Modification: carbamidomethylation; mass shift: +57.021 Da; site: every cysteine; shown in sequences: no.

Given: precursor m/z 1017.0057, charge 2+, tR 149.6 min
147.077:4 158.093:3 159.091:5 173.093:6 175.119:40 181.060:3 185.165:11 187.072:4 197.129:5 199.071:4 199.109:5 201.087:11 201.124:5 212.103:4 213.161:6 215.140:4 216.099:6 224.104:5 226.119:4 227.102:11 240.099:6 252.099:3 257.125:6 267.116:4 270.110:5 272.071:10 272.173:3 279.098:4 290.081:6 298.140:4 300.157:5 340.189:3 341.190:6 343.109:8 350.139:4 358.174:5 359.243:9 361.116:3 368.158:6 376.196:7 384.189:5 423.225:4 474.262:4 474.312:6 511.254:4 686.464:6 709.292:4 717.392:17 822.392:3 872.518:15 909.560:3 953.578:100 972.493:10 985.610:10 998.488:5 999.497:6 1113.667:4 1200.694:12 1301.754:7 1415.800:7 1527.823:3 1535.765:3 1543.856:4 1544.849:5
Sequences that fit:
1. ECAEQNTSQLGEIVSLVR	99%
Chemical formula: C83H141N25O32S
Monoisotopic mass: 2031.9895 Da
Precursor error: +3.6 ppm
Explained intensity: 30%
Bond coverage: 12 of 17
Protein: AAA+ ATPase domain-containing protein (CHLRE_16g685450v5, A0A2K3CUR8)
Position in protein: 1282-1299
Species: Chlamydomonas reinhardtii
Order taken from the database: E1-C2, G11-E12, I13-V14, S15-V17
Fragment ions: 175.119 [y1], 474.312 [y4], 686.464 [y6], 872.518 [y8], 985.610 [y9], 1113.667 [y10], 1200.694 [y11], 1301.754 [y12], 1415.800 [y13], 1543.856 [y14], 290.081 [b2], 361.116 [b3], 158.093 [y1-NH3], 272.071 [b2-H2O], 343.109 [b3-H2O], 300.157 [int(LGE)], 1544.849 [y14 isotope]

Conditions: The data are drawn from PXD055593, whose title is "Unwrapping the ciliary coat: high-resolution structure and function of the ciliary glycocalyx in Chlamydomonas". The biological material was derived from Chlamydomonas reinhardtii. Conditions of this sample: strain: M32; genotype: wild type; material: isolated cilia. Proteins were subjected to digestion with trypsin. Acquisition: HCD on Q Exactive HF.